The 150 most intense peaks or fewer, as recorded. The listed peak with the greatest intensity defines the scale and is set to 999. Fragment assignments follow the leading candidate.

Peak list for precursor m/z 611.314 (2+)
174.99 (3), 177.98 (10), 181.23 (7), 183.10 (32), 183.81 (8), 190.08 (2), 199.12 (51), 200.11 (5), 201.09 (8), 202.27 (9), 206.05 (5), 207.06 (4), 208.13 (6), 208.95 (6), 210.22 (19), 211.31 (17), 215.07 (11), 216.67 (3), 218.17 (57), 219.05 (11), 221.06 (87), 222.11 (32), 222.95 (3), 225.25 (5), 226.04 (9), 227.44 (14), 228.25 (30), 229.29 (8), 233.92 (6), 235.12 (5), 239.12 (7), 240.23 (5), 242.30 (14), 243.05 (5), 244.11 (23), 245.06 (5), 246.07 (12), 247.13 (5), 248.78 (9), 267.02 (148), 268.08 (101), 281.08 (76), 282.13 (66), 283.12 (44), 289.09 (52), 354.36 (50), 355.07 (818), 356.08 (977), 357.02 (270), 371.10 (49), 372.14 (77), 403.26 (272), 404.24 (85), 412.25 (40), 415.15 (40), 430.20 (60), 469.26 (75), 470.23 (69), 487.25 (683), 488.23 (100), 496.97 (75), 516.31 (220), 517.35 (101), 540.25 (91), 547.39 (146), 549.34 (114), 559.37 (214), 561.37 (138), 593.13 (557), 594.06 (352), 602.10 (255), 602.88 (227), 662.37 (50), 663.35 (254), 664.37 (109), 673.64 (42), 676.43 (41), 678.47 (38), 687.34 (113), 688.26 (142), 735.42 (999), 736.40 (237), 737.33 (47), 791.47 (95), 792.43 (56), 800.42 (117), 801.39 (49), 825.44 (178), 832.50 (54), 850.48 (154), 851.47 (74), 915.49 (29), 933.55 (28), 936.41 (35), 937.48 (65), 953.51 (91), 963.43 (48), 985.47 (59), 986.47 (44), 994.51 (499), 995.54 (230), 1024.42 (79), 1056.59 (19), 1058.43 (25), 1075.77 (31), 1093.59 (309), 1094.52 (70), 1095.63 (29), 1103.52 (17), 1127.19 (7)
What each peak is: 735.42 [y7], 487.25 [b5], 994.51 [y10], 1093.59 [y11], 736.40 [y7 iso1], 995.54 [y10 iso1], 516.31 [a6], 850.48 [y8], 547.39 [y11^2], 549.34 [y5], 488.23 [b5 iso1], 372.14 [b4], 851.47 [y8 iso1], 1094.52 [y11 iso1], 937.48 [y9], 832.50 [y8-18], 289.09 [y3], 354.36 [b4-18], 678.47 [y6], 228.25 [b2], 915.49 [b9-18], 933.55 [b9]
ID: KVGSN(+0.98)GELFGGR [99%]
Chemical formula: C52H84N16O18
Bonds covered: 8 of 11
Protein's organism: Saccharomyces cerevisiae

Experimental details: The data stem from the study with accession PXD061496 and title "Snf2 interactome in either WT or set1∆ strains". Source organism: Saccharomyces cerevisiae. Recorded for this sample: material: Snf2-GFP affinity purification; extract: GFP nanobody pull-down, in-gel trypsin digest. Protease: trypsin. Spectra from Orbitrap Fusion. The fragment scans are low resolution (about ±0.5 m/z).